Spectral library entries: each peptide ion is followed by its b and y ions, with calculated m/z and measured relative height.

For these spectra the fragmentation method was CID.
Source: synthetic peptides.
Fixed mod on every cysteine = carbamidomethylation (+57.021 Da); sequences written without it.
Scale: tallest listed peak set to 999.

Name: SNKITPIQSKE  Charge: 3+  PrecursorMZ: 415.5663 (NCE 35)
```
  148.060|100 y_1
  202.082|30 b_2
  246.127|80 y_4²⁺
  272.658|70 b_5²⁺
  276.155|20 y_2
  302.669|40 y_5²⁺
  321.184|270 b_6²⁺
  330.177|30 b_3
  351.195|529 y_6²⁺
  363.187|799 y_3
  377.727|470 b_7²⁺
  401.719|170 y_7²⁺
  441.756|180 b_8²⁺
  443.261|60 b_4
  458.261|80 y_8²⁺
  485.272|70 b_9²⁺
  491.246|999 y_4
  522.308|150 y_9²⁺
  544.309|310 b_5
  549.319|180 b_10²⁺
  579.330|20 y_10²⁺
  604.330|40 y_5
  641.362|80 b_6
  701.383|90 y_6
  754.446|50 b_7
```

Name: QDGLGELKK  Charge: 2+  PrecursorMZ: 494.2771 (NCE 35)
```
  147.113|233 y_1
  244.093|438 b_2
  259.171|27 y_4²⁺
  275.208|164 y_2
  287.682|27 y_5²⁺
  301.114|82 b_3
  344.224|41 y_6²⁺
  372.734|944 y_7²⁺
  388.292|479 y_3
  414.198|219 b_4
  421.224|150 b_8²⁺
  430.248|397 y_8²⁺
  471.220|178 b_5
  517.334|110 y_4
  574.356|643 y_5
  600.262|192 b_6
  687.440|82 y_6
  713.346|260 b_7
  744.461|999 y_7
  841.441|383 b_8
  859.488|205 y_8
```

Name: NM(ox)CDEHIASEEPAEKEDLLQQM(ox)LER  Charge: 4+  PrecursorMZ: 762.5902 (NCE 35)
```
  262.086|40 b_2
  304.162|30 y_2
  346.673|50 y_5²⁺
  402.126|80 b_6²⁺
  410.703|40 y_6²⁺
  417.246|60 y_3
  458.668|80 b_7²⁺
  467.245|30 y_7²⁺
  494.187|90 b_8²⁺
  523.787|20 y_8²⁺
  537.143|80 b_4
  537.703|60 b_9²⁺
  564.281|90 y_4
  572.626|200 y_14³⁺
  602.224|90 b_10²⁺
  629.589|10 b_16³⁺
  658.654|40 y_16³⁺
  666.186|20 b_5
  666.745|390 b_11²⁺
  667.932|130 b_17³⁺
  687.665|30 y_17³⁺
  692.340|230 y_5
  705.626|50 b_18³⁺
  709.869|60 y_11²⁺
  711.344|20 y_18³⁺
  715.272|20 b_12²⁺
  743.321|90 b_19³⁺
  749.039|40 y_19³⁺
  750.790|30 b_13²⁺
  774.390|20 y_12²⁺
  786.007|40 b_20³⁺
  794.725|30 y_20³⁺
  803.245|130 b_6
  809.909|50 y_13²⁺
  815.311|40 b_14²⁺
  820.398|230 y_6
  828.693|40 b_21³⁺
  837.739|120 y_21³⁺
  858.435|999 y_14²⁺
  876.082|60 y_22³⁺
  877.705|80 b_22³⁺
  879.359|40 b_15²⁺
  915.400|60 b_23³⁺
  916.329|40 b_7
  922.957|210 y_15²⁺
  929.425|420 y_23³⁺
  933.482|50 y_7
  943.880|10 b_16²⁺
  958.414|60 b_24³⁺
  978.437|50 y_24³⁺
  987.366|100 b_8
  1001.394|100 b_17²⁺
  1030.994|310 y_17²⁺
  1046.566|30 y_8
  1057.936|250 b_18²⁺
  1066.512|260 y_18²⁺
  1074.398|20 b_9
  1114.478|110 b_19²⁺
  1123.054|30 y_19²⁺
  1161.593|10 y_9
  1178.507|30 b_20²⁺
  1203.441|30 b_10
  1316.054|10 b_22²⁺
  1332.483|70 b_11
```

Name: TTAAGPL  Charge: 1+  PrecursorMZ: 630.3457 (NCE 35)
```
  229.155|947 y_2
  274.140|104 b_3
  286.176|677 y_3
  345.177|260 b_4
  357.213|552 y_4
  402.198|874 b_5
  428.250|999 y_5
  499.251|146 b_6
  529.298|135 y_6
```

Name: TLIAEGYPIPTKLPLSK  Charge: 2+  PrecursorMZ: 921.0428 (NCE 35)
```
  328.223|20 b_3
  399.260|20 b_4
  442.284|10 y_8²⁺
  444.282|240 y_4
  528.303|40 b_5
  547.353|30 y_10²⁺
  557.366|70 y_5
  585.324|30 b_6
  657.395|20 y_12²⁺
  685.461|50 y_6
  721.916|50 y_13²⁺
  748.388|100 b_7
  757.435|70 y_14²⁺
  786.508|20 y_7
  813.977|170 y_15²⁺
  845.440|20 b_8
  870.519|20 y_16²⁺
  883.561|460 y_8
  958.524|70 b_9
  996.645|30 y_9
  1093.698|999 y_10
  1156.625|10 b_11
  1256.761|100 y_11
  1284.720|20 b_12
  1313.783|220 y_12
  1397.804|250 b_13
  1442.825|50 y_13
  1513.862|50 y_14
  1607.941|40 b_15
  1694.973|10 b_16
```

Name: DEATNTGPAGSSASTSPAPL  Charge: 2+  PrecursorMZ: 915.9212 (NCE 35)
```
  316.114|100 b_3
  397.245|599 y_4
  417.162|100 b_4
  484.277|500 y_5
  585.324|200 y_6
  632.252|300 b_6
  672.356|899 y_7
  689.274|100 b_7
  743.393|400 y_8
  786.326|300 b_8
  830.425|699 y_9
  857.364|400 b_9
  974.479|699 y_11
  1001.417|300 b_11
  1088.449|200 b_12
  1142.569|599 y_13
  1159.486|500 b_13
  1199.590|500 y_14
  1246.518|100 b_14
  1300.638|300 y_15
  1347.566|300 b_15
  1414.681|300 y_16
  1434.598|400 b_16
  1586.766|200 y_18
  1602.688|999 b_18
```

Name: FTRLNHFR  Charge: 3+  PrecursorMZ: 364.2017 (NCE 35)
```
  175.119|100 y_1
  203.116|20 b_3²⁺
  230.127|470 y_3²⁺
  249.123|70 b_2
  259.658|10 b_4²⁺
  287.148|70 y_4²⁺
  316.679|70 b_5²⁺
  322.187|679 y_2
  343.690|270 y_5²⁺
  385.209|310 b_6²⁺
  405.224|70 b_3
  421.741|460 y_6²⁺
  458.743|40 b_7²⁺
  459.246|360 y_3
  472.265|999 y_7²⁺
  518.309|50 b_4
  573.289|40 y_4
  632.352|170 b_5
  686.373|10 y_5
```

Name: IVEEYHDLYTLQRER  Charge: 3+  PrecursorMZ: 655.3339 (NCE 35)
```
  213.160|30 b_2
  471.245|10 b_4
  483.262|20 y_7²⁺
  539.804|30 y_8²⁺
  597.317|40 y_9²⁺
  634.308|40 b_5
  665.847|100 y_10²⁺
  747.378|160 y_11²⁺
  802.453|10 y_6
  811.900|190 y_12²⁺
  876.421|999 y_13²⁺
  886.394|10 b_7
  925.955|130 y_14²⁺
```

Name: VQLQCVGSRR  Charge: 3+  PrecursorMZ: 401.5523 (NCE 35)
```
  228.134|150 b_2
  341.218|20 b_3
  367.690|20 y_6²⁺
  431.719|70 y_7²⁺
  488.261|999 y_8²⁺
  552.291|150 y_9²⁺
```

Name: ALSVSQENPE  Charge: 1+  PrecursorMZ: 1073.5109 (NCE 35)
```
  359.156|10 y_3
  488.199|10 y_4
  586.320|60 b_6
  616.257|50 y_5
  703.289|210 y_6
  715.362|220 b_7
  802.358|60 y_7
  829.405|999 b_8
  889.390|110 y_8
  926.458|100 b_9
```